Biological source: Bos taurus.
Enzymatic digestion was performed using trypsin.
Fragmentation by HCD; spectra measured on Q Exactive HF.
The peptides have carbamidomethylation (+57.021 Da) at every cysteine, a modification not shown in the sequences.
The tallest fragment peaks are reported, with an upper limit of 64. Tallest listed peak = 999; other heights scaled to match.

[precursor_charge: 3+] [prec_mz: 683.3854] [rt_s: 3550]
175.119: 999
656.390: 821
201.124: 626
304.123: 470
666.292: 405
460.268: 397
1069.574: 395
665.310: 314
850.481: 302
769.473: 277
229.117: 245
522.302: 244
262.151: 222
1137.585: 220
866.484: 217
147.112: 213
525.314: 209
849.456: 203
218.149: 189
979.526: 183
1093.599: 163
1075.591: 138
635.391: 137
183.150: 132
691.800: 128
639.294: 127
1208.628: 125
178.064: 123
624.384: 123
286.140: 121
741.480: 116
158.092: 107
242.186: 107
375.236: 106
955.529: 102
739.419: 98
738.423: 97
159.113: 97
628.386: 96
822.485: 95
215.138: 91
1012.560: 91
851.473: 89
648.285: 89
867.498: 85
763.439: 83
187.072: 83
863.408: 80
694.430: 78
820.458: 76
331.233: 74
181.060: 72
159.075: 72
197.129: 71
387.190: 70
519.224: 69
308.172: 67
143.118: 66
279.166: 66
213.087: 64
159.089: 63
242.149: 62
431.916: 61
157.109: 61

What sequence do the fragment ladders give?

The precursor is at m/z 683.3854, its charge is 3+, and its neutral mass is 2047.134 Da.

With water plus a proton (19.018) as the starting point, the y ladder from the C-terminus reads:
y1 147.112: +128.094 = K
y2 218.149: +71.037 = A
y3 331.233: +113.084 = L/I
y5 525.314: +194.081 = perhaps G + H (order unknown)
y6 624.384: +99.070 = V
y7 738.423: +114.039 = N
y8 866.484: +128.061 = Q
y ion 1093.599: +227.115 = perhaps L/I + N, or Q + V (order unknown)
y ion 1208.628: +115.029 = D
From the end of the y ladder to the whole peptide (MH+): 839.51 = a gap, not read here

We read the b series from the N-terminus, starting from a proton (1.007):
b ion 460.268: +459.261 = a gap, not read here
b ion 656.390: +196.122 = perhaps P + V (order unknown)
b ion 769.473: +113.083 = L/I
b ion 955.529: +186.056 = perhaps A + D, or E + G (order unknown)
b ion 1012.560: +57.031 = G
b ion 1069.574: +57.014 = G

From b 769.473, y 1208.628 and the neutral mass: 71.05 = A
From b 1069.574, y 866.484 and the neutral mass: 113.09 = L/I

The steps fix <gap 459.261><gap 196.122>LADGGLQNV<gap 194.081>LAK, where a mass stands for residues that they leave open. Any L could be I.

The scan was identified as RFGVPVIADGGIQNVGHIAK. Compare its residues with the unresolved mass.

459.261: RFGV, 459.259 by calculation
196.122: PV, 196.121 by calculation
194.081: GH, 194.080 by calculation
Total: 2047.133 Da calculated, 2047.134 Da from the precursor.

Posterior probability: 99%
Peaks accounted for: 656.390 -> b6 | 201.124 -> y2-NH3 | 460.268 -> b4 | 1069.574 -> b11 | 769.473 -> b7 | 866.484 -> y8 | 147.112 -> y1 | 525.314 -> y5 | 849.456 -> y8-NH3 | 218.149 -> y2 | 1093.599 -> y11 | 1208.628 -> y12 | 624.384 -> y6 | 741.480 -> a7 | 955.529 -> b9 | 738.423 -> y7 | 822.485 -> b8-H2O | 1012.560 -> b10 | 331.233 -> y3 | 308.172 -> int(GHI) | 279.166 -> b5++
Probably mixed in: DLGTESQIFISR (2+, m/z 683.35): 175.119 -> y1 | 229.117 -> b2 | 262.151 -> y2 | 286.140 -> b3 | 375.236 -> y3 | 522.302 -> y4 | 763.439 -> y6 | 850.481 -> y7 | 1137.585 -> y10